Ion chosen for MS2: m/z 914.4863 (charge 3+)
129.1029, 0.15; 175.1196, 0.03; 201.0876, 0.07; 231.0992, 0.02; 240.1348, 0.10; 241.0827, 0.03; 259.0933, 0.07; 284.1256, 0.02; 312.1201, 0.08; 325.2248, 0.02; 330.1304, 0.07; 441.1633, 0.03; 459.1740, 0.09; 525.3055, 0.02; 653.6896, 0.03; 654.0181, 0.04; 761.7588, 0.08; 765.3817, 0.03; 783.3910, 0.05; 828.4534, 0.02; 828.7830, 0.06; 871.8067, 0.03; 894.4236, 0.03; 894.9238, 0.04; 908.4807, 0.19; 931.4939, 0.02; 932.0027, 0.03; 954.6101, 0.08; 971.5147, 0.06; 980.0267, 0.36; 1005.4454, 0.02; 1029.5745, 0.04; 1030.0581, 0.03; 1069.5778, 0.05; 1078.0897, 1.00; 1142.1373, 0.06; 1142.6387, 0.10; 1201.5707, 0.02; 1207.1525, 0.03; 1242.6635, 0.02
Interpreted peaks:
y1 175.1196
internal EA 201.0876
a2 231.0992
b2-H2O 241.0827
b2 259.0933
b3-H2O 312.1201
internal KPV 325.2248
b3 330.1304
b4-H2O 441.1633
b4 459.1740
b7-H2O 765.3817
b7 783.3910
y22 3+ 828.4534
b16 2+ 894.4236
b16 2+ 13C 894.9238
precursor-H2O 3+ 908.4807
y16 2+ 931.4939
y16 2+ 13C 932.0027
y8 954.6101
y17-NH3 2+ 971.5147
y17 2+ 980.0267
y19-NH3 2+ 1069.5778
y19 2+ 1078.0897
y20 2+ 1142.1373
y20 2+ 13C 1142.6387
Rank 1: EEAEKPVPPASHRDEDLQLQLALR (fairly high)
Modifications: none
Formula: C118H193N35O40
Theoretical neutral mass: 2740.4144 Da
Precursor mass error: +8.3 ppm
Intensity explained: 79%
Bond coverage: 8 of 23
Measured neutral mass: 2740.437 Da
Order taken from the database: P6-V7, P9-D16, L17-L23

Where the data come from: This one is from Homo sapiens. Cleaved with trypsin. Fragmentation was done with HCD.